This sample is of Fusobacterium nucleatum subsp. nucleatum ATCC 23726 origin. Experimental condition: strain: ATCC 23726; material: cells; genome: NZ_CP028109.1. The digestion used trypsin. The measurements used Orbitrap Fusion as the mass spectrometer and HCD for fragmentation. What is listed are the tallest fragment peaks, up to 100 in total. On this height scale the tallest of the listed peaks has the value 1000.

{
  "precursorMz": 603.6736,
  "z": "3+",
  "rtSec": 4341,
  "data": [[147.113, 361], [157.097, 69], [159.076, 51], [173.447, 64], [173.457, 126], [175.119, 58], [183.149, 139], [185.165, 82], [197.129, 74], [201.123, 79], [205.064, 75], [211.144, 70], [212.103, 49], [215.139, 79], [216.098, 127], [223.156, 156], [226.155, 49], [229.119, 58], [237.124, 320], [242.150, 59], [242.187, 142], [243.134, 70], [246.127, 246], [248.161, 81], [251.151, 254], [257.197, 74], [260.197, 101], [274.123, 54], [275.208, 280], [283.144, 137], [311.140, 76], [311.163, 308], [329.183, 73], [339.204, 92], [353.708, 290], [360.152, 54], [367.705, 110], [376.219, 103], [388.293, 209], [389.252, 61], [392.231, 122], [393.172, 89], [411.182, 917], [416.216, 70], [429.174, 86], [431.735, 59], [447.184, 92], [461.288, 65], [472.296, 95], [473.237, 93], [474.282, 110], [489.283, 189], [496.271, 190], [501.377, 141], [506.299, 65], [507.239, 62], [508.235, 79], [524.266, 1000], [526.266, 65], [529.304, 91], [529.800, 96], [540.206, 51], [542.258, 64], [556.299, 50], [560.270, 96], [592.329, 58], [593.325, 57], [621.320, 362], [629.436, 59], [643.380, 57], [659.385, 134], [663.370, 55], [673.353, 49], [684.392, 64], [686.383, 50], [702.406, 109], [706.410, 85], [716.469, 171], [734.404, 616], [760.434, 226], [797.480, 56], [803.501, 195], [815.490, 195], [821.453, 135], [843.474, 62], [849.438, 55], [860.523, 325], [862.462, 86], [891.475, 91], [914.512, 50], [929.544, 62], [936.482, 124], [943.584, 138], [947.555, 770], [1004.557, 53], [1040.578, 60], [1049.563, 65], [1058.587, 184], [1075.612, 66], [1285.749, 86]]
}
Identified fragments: y_1 = 147.11 | internal-LP-CO = 183.15 | internal-LP = 211.14 | internal-QS = 216.10 | internal-LH-CO = 223.16 | internal-LQ = 242.15 | internal-LK = 242.19 | a_2 = 246.13 | internal-LH = 251.15 | y_2-H2O = 257.20 | b_2 = 274.12 | y_2 = 275.21 | b_5²⁺ = 311.16 | internal-LQS = 329.18 | internal-PLQ = 339.20 | internal-QSGS = 360.15 | b_6²⁺ = 367.71 | y_3 = 388.29 | b_3-H2O = 393.17 | b_3 = 411.18 | internal-SSQI = 416.22 | b_7²⁺ = 431.74 | internal-LHLP = 461.29 | y_9²⁺ = 474.28 | a_4 = 496.27 | y_4 = 501.38 | b_4 = 524.27 | y_10-H2O²⁺ = 529.30 | y_10-NH3²⁺ = 529.80 | a_5 = 593.33 | b_5 = 621.32 | y_5 = 629.44 | y_12²⁺ = 643.38 | a_6 = 706.41 | y_6 = 716.47 | b_6 = 734.40 | y_7 = 803.50 | y_8 = 860.52 | b_7 = 862.46 | y_9-H2O = 929.54 | y_9 = 947.56 | y_10-NH3 = 1058.59 | y_10 = 1075.61 | y_12 = 1285.75
Top hit: C[Carbamidomethyl]LHLPLQSGSSQILKK
Probability correct: 99%
Competing matches: nothing close
Monoisotopic mass: 1807.9978 Da | Precursor mass error: +0.6 ppm | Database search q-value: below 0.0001 | From protein: tRNA-2-methylthio-N(6)-dimethylallyladenosine synthase (miaB, Q8RG43) | Protein positions: 256-271 | Organism: Fusobacterium nucleatum | Neutral mass: 1807.999 Da
Probably mixed in: TYKLEVDVIK (2+, m/z 604.35): y_2 = 260.20 | b_4 = 506.30 | y_6 = 702.41 | y_7 = 815.49 | b_7 = 849.44 | y_8 = 943.58